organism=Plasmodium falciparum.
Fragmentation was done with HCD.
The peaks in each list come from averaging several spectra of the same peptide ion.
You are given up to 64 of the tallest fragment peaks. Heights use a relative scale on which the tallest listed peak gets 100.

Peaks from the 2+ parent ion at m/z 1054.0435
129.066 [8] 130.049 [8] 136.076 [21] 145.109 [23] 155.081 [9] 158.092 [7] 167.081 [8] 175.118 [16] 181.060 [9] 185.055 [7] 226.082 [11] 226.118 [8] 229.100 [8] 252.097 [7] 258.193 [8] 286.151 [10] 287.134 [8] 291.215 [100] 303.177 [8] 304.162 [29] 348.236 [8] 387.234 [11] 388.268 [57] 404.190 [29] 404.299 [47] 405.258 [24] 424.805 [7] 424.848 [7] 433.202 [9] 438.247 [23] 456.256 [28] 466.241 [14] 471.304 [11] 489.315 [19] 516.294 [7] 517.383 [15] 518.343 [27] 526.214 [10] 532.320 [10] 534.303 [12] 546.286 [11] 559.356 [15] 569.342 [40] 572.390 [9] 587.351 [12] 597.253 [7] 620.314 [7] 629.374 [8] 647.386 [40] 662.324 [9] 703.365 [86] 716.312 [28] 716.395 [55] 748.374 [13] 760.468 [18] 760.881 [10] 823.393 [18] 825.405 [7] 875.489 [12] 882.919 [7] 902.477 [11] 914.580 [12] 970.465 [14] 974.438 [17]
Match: (itraq4)-LESLEWSNEDIENLK(itraq4) - 99%
Mods: an iTRAQ 4-plex tag on the N-terminus and an iTRAQ 4-plex tag on K15 | Chemical formula: C87[13C]6H147N21[15N]2O32 | Share of listed intensity explained: 39% | Protein match: Uncharacterized protein PF3D7_0210200 (PF3D7_0210200, O96185) | Position in protein: 1530-1544 | Taxon: Plasmodium falciparum
Fragment ions: tag ion (145.109), b1 (258.193), y1 (291.215), b2 (387.234), y2 (404.299), b3-H2O (456.256), y3 (518.343), a4 (559.356), b4-H2O (569.342), b4 (587.351), y4-H2O (629.374), y4 (647.386), b5 (716.395), y5 (760.468), y6 (875.489), b6 (902.477)